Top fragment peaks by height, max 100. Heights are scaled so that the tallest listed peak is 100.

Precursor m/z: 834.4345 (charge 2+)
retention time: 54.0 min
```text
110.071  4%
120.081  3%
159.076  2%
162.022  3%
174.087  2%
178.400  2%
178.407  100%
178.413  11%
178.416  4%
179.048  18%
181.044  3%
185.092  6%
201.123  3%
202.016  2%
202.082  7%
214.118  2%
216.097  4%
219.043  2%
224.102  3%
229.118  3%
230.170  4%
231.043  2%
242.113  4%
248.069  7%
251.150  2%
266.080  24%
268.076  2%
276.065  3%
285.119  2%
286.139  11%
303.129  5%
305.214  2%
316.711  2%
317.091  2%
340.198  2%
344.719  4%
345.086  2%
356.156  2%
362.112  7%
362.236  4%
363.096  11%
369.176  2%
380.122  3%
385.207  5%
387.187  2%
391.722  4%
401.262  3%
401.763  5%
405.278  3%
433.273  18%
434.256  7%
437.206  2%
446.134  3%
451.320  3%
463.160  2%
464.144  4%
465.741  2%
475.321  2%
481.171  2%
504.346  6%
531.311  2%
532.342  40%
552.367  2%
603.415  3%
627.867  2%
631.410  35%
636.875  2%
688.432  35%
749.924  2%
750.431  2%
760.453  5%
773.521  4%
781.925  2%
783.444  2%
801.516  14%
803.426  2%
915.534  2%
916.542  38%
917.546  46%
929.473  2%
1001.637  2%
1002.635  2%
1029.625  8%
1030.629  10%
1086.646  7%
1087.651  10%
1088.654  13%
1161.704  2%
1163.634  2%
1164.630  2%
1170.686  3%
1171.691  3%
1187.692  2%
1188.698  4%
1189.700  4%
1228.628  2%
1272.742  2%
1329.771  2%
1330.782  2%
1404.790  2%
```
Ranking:
#1 [+304.2071]-GAVVGIDLGTTNSC[+57.0215], secure
Modifications: a TMTpro tag on the N-terminus and carbamidomethylation on C14 | Mass error: +1.4 ppm | Share of listed intensity explained: 52% | Protein: Stress-70 protein, mitochondrial (HSPA9, P38646) | Position in protein: 53-66 | Taxon: Homo sapiens | Measured neutral mass: 1666.854 Da | Cleavage: one end was not made by the enzyme
Interpreted peaks: b3+ 532.342 | b7+ 916.542 | b4+ 631.410 | b5+ 688.432 | y2+ 266.080 | b2+ 433.273 | y1+ 179.048 | b6+ 801.516 | y3-NH3+ 363.096 | internal-GID 286.139 | b8+ iso1 1030.629 | b8+ 1029.625 | y3-H2O+ 362.112 | y2-H2O+ 248.069 | internal-NS 202.082 | b9+ 1086.646 | a3+ 504.346 | internal-TNS 303.129 | internal-VGID 385.207 | internal-TN 216.097 | b1+ 362.236 | a6+ 773.521 | y4-NH3+ 464.144 | y3+ 380.122 | a2+ 405.278 | internal-ID-CO 201.123 | a4+ 603.415 | internal-ID 229.118 | b10+ 1187.692 | cleaved tag 305.214 | internal-TNS-H2O 285.119 | y4-H2O+ 463.160 | y4+ 481.171 | internal-NS-CO 174.087 | a8+ iso1 1002.635 | internal-GT 159.076 | internal-DLGT 387.187 | a8+ 1001.637

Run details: The biological material was derived from Homo sapiens. Experimental condition: strain: HCT116; material: cell lysate; extract: soluble fraction after 48-58 °C heat gradient; multiplexed treatments: water control, O-acetyl-ADP-ribose, ADP-ribose, nicotinamide, NAD, AMP (1 mM each). Proteins were subjected to digestion with trypsin. Acquired on Orbitrap Fusion Lumos with HCD.